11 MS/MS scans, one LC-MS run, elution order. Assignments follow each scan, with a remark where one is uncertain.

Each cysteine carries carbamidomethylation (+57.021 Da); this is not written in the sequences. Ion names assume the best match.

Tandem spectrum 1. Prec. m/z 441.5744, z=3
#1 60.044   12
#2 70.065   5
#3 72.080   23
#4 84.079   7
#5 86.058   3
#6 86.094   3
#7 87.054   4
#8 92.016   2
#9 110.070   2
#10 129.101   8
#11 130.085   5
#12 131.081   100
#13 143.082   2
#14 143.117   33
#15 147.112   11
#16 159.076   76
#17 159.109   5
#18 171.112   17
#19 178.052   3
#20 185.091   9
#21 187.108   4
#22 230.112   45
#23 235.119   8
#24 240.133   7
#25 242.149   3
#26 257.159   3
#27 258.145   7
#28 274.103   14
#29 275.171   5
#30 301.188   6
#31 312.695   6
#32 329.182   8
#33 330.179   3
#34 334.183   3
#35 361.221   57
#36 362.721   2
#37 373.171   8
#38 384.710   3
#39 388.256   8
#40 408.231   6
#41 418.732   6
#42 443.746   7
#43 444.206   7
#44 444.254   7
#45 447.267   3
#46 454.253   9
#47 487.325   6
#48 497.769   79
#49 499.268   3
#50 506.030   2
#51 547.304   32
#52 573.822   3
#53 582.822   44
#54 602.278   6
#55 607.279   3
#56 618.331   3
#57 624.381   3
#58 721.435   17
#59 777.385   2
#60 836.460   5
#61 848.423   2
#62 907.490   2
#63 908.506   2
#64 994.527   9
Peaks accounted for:
147.112,y1 +K
275.171,y2 +Q
388.256,y3 +I
487.325,y4 +V
624.381,y5 +H
312.695,y5²⁺
721.435,y6 +P
361.221,y6²⁺
836.460,y7 +D
418.732,y7²⁺
907.490,y8 +A
454.253,y8²⁺
994.527,y9 +S
497.769,y9²⁺
547.304,y10²⁺ +V
582.822,y11²⁺ +A
618.331,y12²⁺ +A
159.076,b2 +SA
230.112,b3 +A
329.182,b4 +V
602.278,b7 +SAD
129.101,y1-H2O
130.085,y1-NH3
257.159,y2-H2O
258.145,y2-NH3
573.822,y11-H2O²⁺
60.044,a1
131.081,a2
301.188,a4
143.082,int. AA
143.117,int. AV-CO
171.112,int. AV
187.108,int. VS
235.119,int. PH
242.149,int. IQ
274.103,int. SAD
373.171,int. VSAD
447.267,int. PHVI
70.065,imm. P
72.080,imm. V
84.079,imm. K-NH3
86.094,imm. L/I
110.070,imm. H
Proposed sequence: SAAVSADPHVIQK 99%
PTMs: none | Formula: C57H95N17O19

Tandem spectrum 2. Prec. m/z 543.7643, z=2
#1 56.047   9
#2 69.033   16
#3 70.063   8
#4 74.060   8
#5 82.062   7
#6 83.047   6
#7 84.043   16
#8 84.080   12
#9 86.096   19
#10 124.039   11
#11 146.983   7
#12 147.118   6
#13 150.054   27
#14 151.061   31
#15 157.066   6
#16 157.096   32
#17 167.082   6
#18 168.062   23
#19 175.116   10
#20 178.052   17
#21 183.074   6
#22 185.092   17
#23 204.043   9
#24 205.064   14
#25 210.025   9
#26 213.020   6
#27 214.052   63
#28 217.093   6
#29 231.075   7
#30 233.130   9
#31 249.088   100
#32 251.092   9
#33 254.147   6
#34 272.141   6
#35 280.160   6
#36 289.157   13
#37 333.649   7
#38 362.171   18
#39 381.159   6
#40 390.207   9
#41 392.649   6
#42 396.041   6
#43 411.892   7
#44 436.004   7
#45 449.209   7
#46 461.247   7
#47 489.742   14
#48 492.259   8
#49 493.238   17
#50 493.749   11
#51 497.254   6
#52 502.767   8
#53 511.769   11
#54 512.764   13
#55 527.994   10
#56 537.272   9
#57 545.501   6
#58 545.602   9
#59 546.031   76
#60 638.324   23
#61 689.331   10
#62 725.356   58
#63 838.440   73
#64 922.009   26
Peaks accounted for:
175.116,y1 +R
289.157,y2 +N
390.207,y3 +T
537.272,y4 +F
638.324,y5 +T
725.356,y6 +S
838.440,y7 +L
493.238,y8²⁺ +M[Oxidation]
249.088,b2 +TM[Oxidation]
362.171,b3 +L
449.209,b4 +S
272.141,y2-NH3
185.092,b2-CH4SO
231.075,b2-H2O
74.060,a1
86.096,imm. L/I
Proposed sequence: TM[Oxidation]LSTFTNR 99%
PTMs: oxidation on M2 | Formula: C45H75N13O16S

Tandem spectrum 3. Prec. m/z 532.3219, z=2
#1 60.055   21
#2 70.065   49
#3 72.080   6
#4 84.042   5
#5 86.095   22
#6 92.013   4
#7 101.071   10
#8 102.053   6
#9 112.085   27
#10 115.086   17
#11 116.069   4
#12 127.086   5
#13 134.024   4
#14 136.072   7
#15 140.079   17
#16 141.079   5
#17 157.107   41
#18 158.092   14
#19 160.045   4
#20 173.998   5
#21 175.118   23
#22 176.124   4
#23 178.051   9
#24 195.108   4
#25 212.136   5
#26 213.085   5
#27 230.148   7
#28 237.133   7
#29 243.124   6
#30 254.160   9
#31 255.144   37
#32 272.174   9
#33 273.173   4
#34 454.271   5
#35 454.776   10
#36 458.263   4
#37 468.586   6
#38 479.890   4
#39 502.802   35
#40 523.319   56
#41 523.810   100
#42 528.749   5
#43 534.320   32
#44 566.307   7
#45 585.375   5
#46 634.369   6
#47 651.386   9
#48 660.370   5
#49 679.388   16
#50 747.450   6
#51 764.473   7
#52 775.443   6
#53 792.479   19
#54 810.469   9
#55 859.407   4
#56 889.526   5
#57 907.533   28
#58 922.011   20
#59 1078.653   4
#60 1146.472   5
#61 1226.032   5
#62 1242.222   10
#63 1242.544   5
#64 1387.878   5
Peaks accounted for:
175.118,y1 +R
272.174,y2 +P
585.375,y5 +SIL
810.469,y8 +GPA
907.533,y9 +P
454.271,y9²⁺
254.160,b2 +RP
566.307,b6
679.388,b7 +I
792.479,b8 +L
889.526,b9 +P
157.107,y1-H2O
158.092,y1-NH3
255.144,y2-NH3
237.133,b2-NH3
775.443,b8-NH3
764.473,a8
523.319,p-H2O²⁺
523.810,p-NH3²⁺
70.065,imm. P
86.095,imm. L/I
112.085,imm. R-NH3
176.124,y1 13C
Proposed sequence: RPGPASILPR 99%
PTMs: none | Formula: C47H82N16O12

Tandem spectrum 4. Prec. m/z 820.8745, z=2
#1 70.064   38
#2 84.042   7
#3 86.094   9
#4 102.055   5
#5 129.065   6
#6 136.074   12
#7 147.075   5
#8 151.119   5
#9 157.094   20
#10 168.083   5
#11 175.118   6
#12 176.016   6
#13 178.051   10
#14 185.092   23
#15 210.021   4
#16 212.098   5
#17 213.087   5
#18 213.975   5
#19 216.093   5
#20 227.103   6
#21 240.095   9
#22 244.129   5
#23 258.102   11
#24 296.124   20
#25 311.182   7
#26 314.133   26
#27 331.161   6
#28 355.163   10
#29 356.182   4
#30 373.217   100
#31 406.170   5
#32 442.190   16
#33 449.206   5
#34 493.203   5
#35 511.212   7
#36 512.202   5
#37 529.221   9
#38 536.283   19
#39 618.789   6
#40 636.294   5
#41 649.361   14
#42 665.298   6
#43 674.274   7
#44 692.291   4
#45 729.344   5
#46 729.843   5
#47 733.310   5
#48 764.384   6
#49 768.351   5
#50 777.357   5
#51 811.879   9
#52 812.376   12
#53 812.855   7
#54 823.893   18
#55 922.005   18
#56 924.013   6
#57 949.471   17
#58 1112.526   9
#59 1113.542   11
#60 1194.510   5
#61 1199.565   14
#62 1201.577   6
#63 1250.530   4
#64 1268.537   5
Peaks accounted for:
175.118,y1 +R
373.217,y3 +PT
536.283,y4 +Y
649.361,y5 +L
764.384,y6 +D
949.471,y8 +QG
1112.526,y9 +Y
1199.565,y10 +S
777.357,y13²⁺ +PEQ
185.092,b2 +SP
314.133,b3 +E
442.190,b4 +Q
529.221,b5 +S
692.291,b6 +Y
1268.537,b11
768.351,y13-H2O²⁺
296.124,b3-H2O
511.212,b5-H2O
512.202,b5-NH3
674.274,b6-H2O
1250.530,b11-H2O
157.094,a2
811.879,p-H2O²⁺
812.376,p-NH3²⁺
227.103,int. PE
733.310,int. PEQSYQ
70.064,imm. P
86.094,imm. L/I
102.055,imm. E
136.074,imm. Y
Proposed sequence: SPEQSYQGDLYPTR 99%
PTMs: none | Formula: C71H105N19O26

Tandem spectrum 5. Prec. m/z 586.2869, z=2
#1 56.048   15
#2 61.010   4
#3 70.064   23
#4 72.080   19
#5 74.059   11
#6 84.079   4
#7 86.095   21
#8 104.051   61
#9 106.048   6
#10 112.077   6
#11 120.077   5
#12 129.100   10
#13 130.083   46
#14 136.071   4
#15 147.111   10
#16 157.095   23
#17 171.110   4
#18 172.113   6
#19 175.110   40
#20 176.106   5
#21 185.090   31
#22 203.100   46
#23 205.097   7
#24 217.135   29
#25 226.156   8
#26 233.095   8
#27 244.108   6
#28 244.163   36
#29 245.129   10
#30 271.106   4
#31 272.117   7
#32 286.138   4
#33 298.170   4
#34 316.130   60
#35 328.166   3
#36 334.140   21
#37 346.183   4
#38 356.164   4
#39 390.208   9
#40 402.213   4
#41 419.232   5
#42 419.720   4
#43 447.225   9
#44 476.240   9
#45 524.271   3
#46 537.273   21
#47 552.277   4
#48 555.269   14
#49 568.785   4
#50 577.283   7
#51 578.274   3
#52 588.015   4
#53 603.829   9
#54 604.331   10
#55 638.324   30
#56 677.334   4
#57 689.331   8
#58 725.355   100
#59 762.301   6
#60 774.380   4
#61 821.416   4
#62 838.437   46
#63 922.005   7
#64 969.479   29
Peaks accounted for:
390.208,y3 +TNR
537.273,y4 +F
638.324,y5 +T
725.355,y6 +S
838.437,y7 +L
419.720,y7²⁺
969.479,y8 +M
203.100,b2 +TT
334.140,b3 +M
447.225,b4 +L
821.416,y7-NH3
476.240,y8-H2O²⁺
185.090,b2-H2O
316.130,b3-H2O
74.059,a1
175.110,a2
419.232,a4
577.283,p-H2O²⁺
217.135,int. ML-CO
233.095,int. TM
245.129,int. ML
86.095,imm. L/I
104.051,imm. M
120.077,imm. F
Proposed sequence: TTMLSTFTNR 99%
PTMs: none | Formula: C49H82N14O17S

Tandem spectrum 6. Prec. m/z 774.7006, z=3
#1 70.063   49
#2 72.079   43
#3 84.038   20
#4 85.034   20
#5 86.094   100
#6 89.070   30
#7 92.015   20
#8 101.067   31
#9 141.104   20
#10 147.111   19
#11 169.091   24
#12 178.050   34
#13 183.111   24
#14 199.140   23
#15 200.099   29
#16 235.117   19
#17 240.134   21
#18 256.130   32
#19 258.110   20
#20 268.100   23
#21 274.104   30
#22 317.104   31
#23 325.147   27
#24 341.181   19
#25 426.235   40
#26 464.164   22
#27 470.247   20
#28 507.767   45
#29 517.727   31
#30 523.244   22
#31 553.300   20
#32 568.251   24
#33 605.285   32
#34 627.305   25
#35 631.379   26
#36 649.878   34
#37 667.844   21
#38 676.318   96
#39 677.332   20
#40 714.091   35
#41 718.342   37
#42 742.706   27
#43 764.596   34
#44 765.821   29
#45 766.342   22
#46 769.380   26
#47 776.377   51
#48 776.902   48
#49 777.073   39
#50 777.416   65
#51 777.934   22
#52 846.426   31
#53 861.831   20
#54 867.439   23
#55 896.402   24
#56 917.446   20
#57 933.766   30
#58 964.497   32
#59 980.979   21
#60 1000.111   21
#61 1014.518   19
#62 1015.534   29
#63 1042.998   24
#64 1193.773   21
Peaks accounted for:
147.111,y1 +K
605.285,y5
676.318,y6 +A
846.426,y8 +AV
917.446,y9 +A
1014.518,y10 +P
507.767,y10²⁺
980.979,y18²⁺
256.130,b3-H2O
553.300,b6-H2O
240.134,int. PAA
70.063,imm. P
72.079,imm. V
86.094,imm. L/I
Proposed sequence: ATTSPLVDM[Oxidation]FNNPAAVAQNSEK picked at isotope +1 25% or ATTSPLVDM[Oxidation]FNN[Deamidated]PAAVAQNSEK 25% or ATTSPLVDM[Oxidation]FN[Deamidated]NPAAVAQNSEK 25%
Deamidation and a 13C precursor both add about 1 Da.

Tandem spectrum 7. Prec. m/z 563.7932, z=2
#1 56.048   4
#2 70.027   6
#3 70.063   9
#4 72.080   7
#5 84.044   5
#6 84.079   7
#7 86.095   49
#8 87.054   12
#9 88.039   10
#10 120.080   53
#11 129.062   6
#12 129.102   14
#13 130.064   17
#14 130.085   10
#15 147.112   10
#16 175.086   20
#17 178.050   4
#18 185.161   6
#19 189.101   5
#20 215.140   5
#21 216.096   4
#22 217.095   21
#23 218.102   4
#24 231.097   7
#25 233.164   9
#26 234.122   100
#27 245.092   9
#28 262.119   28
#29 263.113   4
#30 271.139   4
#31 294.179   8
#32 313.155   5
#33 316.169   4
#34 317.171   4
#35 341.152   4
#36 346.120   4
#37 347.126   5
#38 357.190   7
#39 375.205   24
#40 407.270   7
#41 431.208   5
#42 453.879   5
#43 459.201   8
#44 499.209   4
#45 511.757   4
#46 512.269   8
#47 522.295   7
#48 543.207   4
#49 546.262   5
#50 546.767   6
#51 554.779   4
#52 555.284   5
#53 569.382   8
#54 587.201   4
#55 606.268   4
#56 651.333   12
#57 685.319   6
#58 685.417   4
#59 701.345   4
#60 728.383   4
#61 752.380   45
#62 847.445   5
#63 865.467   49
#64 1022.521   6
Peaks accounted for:
147.112,y1 +K
294.179,y2 +F
407.270,y3 +L
522.295,y4 +D
651.333,y5 +E
752.380,y6 +T
865.467,y7 +L
262.119,b2 +NF
375.205,b3 +L
129.102,y1-H2O
130.085,y1-NH3
317.171,y5-H2O²⁺
847.445,y7-H2O
245.092,b2-NH3
357.190,b3-H2O
87.054,a1
234.122,a2
554.779,p-H2O²⁺
555.284,p-NH3²⁺
215.140,int. LT
231.097,int. TE
84.044,imm. E-H2O
86.095,imm. L/I
88.039,imm. D
120.080,imm. F
Proposed sequence: NFLTEDLFK 99%
PTMs: none | Formula: C53H79N11O16

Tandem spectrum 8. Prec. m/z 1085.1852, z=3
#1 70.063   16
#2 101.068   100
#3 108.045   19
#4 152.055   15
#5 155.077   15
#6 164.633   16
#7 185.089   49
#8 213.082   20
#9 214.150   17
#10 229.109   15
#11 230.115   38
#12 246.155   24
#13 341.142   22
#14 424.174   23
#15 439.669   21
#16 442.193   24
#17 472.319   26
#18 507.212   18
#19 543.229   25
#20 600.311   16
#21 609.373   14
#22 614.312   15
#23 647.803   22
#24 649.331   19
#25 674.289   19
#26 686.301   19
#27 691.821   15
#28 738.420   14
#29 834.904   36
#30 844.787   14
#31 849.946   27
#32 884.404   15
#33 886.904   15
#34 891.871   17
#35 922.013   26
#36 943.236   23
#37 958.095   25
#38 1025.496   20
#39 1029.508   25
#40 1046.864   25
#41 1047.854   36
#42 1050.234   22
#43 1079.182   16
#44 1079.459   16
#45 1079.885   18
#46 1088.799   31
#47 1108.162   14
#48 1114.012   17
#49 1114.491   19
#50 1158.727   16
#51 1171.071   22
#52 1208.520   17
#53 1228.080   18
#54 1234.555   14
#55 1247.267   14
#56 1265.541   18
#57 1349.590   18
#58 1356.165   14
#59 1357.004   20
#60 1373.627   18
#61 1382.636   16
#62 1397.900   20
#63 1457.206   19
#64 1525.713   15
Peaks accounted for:
246.155,y2 +AR
472.319,y4 +LL
609.373,y5 +H
738.420,y6 +Q[Deamidated]
1382.636,y12
691.821,y12²⁺
1114.491,y20²⁺
1171.071,y21²⁺ +L
1356.165,y24²⁺ +QEL
1457.206,y26²⁺ +TT
213.082,b2 +DP
341.142,b3 +Q
442.193,b4 +T
543.229,b5 +T
424.174,b4-H2O
185.089,a2
1079.182,p-H2O³⁺
70.063,imm. P
Proposed sequence: DPQTTQELLTTLQDASESPGENCQ[Deamidated]HLLAR 65%

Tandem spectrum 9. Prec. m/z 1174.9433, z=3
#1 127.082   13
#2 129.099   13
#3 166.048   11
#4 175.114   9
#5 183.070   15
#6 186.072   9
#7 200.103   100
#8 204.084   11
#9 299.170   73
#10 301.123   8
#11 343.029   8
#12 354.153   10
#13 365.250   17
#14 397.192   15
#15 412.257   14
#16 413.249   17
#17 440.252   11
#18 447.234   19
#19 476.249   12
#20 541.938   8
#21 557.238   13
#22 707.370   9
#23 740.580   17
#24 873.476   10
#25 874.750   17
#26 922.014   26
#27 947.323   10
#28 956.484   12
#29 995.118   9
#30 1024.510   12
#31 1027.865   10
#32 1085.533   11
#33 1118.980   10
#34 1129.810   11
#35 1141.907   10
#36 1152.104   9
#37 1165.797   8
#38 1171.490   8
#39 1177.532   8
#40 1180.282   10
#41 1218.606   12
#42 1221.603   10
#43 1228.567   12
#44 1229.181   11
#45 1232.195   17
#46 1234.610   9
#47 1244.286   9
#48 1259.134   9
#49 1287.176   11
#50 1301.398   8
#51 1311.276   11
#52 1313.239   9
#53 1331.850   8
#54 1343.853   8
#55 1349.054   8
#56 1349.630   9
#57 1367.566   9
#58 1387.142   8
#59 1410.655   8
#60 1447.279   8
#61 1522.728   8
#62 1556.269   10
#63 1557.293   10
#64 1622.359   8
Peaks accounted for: no assignments
Proposed sequence: no confident match

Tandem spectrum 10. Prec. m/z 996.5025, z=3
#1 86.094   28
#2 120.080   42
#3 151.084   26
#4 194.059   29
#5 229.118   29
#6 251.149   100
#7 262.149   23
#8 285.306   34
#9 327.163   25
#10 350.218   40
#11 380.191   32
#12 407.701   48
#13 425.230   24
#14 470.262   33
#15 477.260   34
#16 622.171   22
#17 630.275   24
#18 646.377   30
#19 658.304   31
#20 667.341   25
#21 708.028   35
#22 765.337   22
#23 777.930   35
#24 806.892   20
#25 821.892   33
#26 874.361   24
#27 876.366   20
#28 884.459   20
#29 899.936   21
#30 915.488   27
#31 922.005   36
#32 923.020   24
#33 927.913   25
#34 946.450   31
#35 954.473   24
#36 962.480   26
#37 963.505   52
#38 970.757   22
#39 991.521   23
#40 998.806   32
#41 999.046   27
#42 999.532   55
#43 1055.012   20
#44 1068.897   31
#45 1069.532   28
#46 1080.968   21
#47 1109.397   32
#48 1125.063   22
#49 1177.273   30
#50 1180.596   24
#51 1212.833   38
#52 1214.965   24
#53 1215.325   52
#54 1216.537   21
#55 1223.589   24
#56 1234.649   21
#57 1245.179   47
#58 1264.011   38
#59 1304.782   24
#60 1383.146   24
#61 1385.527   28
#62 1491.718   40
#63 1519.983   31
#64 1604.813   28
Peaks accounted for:
262.149,y2 +SR
646.377,y6
963.505,y9 +TES
1234.649,y12 +ATV
922.005,y18²⁺
874.361,b7
954.473,b18-H2O²⁺
86.094,imm. L/I
Proposed sequence: PSEHM[Oxidation]YLSSPGPVEILATVTESLTGISR 55%

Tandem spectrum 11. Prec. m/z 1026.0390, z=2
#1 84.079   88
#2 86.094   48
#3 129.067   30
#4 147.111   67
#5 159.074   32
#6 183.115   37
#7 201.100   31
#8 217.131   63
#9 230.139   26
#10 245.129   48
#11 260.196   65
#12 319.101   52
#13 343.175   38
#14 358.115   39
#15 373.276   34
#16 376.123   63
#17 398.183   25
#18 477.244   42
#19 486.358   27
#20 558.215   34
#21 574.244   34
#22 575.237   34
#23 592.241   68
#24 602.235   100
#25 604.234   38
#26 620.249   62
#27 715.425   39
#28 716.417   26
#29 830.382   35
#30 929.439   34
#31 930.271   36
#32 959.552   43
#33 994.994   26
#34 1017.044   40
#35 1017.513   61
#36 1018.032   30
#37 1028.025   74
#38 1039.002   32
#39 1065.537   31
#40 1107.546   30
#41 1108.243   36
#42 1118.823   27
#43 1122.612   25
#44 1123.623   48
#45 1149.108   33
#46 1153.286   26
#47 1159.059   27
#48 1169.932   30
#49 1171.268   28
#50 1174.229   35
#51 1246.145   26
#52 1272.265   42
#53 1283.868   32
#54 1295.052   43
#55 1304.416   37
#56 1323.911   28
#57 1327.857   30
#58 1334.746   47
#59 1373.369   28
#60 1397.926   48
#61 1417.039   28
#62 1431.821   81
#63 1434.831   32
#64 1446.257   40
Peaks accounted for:
147.111,y1 +K
260.196,y2 +L
373.276,y3 +L
486.358,y4 +L
715.425,y6 +ND
959.552,y8 +ML
1122.612,y9 +Y
1334.746,y11 +LV
1431.821,y12 +P
716.417,y12²⁺
319.101,b3 +CGT
376.123,b4 +G
620.249,b6 +PF
830.382,b8 +PL
929.439,b9 +V
358.115,b4-H2O
602.235,b6-H2O
1017.044,p-H2O²⁺
1017.513,p-NH3²⁺
84.079,imm. K-NH3
86.094,imm. L/I
Proposed sequence: CGTGPFPLVYMLNDLLLK 99%
PTMs: only the fixed ones | Formula: C95H151N21O25S2

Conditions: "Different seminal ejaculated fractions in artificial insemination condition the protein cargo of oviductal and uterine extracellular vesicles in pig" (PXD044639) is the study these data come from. Material from Sus scrofa domesticus was analysed. Sows were inseminated with one of three cumulative boar ejaculate fractions (F1 sperm-rich fraction; F2 F1 plus intermediate fraction; F3 F2 plus post-sperm-rich fraction) or left non-inseminated as controls, with five sows per group. Six days later, extracellular vesicles were isolated from oviductal and uterine flushings and their protein cargo was profiled. These runs appear to be oviductal samples, with the four groups coded A–D. Oviductal flushing EVs isolated by serial ultracentrifugation; in-solution trypsin digestion with ProteaseMax, DTT/IAA; AdvanceBio Peptide Mapping C18 column, 0–40% acetonitrile gradient; Agilent 6550 Q-TOF, positive ESI, auto MS/MS. Recorded for this sample: strain: Large White x Landrace crossbred sows; time: day 6 after onset of estrus or insemination; method: Agilent 6550 Q-TOF, reversed-phase C18, positive ESI, auto MS/MS. Peptides were produced with trypsin as the protease. Fragmentation | CID.